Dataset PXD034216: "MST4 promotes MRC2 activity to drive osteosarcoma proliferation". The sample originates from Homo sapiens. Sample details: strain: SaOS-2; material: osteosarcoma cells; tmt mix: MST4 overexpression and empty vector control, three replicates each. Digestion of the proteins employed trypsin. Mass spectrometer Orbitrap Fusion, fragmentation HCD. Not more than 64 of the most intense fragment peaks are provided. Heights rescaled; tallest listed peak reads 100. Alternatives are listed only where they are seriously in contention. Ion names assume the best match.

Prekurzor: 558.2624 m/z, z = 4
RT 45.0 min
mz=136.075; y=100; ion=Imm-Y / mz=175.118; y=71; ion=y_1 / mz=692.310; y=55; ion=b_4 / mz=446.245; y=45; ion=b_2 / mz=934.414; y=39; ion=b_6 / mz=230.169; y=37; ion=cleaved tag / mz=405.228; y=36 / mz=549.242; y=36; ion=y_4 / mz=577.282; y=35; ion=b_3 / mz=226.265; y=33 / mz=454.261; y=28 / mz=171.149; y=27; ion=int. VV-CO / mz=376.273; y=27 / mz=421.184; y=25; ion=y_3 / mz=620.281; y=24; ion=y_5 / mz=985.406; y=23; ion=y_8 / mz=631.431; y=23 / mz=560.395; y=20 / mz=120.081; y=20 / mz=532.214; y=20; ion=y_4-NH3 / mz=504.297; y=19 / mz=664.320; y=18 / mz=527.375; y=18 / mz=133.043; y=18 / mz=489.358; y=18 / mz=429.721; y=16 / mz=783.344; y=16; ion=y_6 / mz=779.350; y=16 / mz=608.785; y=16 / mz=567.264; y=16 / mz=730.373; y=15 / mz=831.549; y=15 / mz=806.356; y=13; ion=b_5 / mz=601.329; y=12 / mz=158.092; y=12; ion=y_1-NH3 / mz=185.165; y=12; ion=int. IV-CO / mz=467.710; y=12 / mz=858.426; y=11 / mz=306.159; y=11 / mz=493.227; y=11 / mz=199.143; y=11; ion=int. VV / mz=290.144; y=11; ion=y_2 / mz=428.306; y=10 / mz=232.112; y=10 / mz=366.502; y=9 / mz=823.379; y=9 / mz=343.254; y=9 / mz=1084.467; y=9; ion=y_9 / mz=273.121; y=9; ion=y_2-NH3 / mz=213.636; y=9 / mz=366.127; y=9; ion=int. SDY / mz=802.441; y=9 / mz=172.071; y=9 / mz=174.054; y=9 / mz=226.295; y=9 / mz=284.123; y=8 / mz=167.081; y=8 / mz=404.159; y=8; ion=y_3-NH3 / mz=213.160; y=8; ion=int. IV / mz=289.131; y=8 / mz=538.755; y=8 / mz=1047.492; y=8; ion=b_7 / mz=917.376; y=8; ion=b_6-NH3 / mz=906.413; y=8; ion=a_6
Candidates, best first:
#1 (tmt)-TDMDNQIVVSDYAQMDR [99%]
Calculated mass: 2229.0245 Da
Intensity explained: 55%
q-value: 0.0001
Protein match: T-complex protein 1 subunit delta (CCT4, P50991)
Protein's organism: Homo sapiens
Order not shown by the fragments: T1-D2, S10-D11